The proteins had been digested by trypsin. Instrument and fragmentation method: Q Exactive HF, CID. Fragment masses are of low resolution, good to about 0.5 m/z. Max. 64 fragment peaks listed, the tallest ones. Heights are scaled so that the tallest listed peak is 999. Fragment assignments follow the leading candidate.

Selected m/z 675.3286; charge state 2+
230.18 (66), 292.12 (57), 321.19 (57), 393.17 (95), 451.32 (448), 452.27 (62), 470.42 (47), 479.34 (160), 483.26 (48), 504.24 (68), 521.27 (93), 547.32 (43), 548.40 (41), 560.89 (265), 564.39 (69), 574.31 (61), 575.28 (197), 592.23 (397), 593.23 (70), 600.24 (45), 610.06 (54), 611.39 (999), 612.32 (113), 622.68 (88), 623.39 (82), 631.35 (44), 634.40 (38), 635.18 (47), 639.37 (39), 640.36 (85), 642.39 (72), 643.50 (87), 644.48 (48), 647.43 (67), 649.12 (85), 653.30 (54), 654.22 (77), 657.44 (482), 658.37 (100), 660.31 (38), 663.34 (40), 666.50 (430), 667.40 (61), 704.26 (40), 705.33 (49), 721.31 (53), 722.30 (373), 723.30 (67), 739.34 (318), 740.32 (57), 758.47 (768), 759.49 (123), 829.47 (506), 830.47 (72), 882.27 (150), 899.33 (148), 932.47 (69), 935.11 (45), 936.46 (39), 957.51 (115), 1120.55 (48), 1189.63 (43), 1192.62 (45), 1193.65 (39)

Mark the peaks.
m/z 451.32: y1 +K[TMTpro]
m/z 611.39: y2 +C[Carbamidomethyl]
m/z 758.47: y3 +F
m/z 829.47: y4 +A
m/z 957.51: y5 +Q
m/z 479.34: y5++
m/z 1120.55: y6 +Y
m/z 560.89: y6++
m/z 230.18: b2 +DN
m/z 393.17: b3 +Y
m/z 521.27: b4 +Q
m/z 592.23: b5 +A
m/z 739.34: b6 +F
m/z 899.33: b7 +C[Carbamidomethyl]
m/z 504.24: b4-NH3
m/z 574.31: b5-H2O
m/z 575.28: b5-NH3
m/z 721.31: b6-H2O
m/z 722.30: b6-NH3
m/z 882.27: b7-NH3
m/z 666.50: precursor-H2O++
m/z 452.27: y1 13C
m/z 593.23: b5 13C
m/z 612.32: y2 13C
m/z 723.30: b6-NH3 13C
m/z 740.32: b6 13C
m/z 759.49: y3 13C
m/z 830.47: y4 13C

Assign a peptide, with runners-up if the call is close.
DNYQAFC[Carbamidomethyl]K[TMTpro] (99%)

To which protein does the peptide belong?
Desmoplakin (DSP, P15924), residues 893 to 900.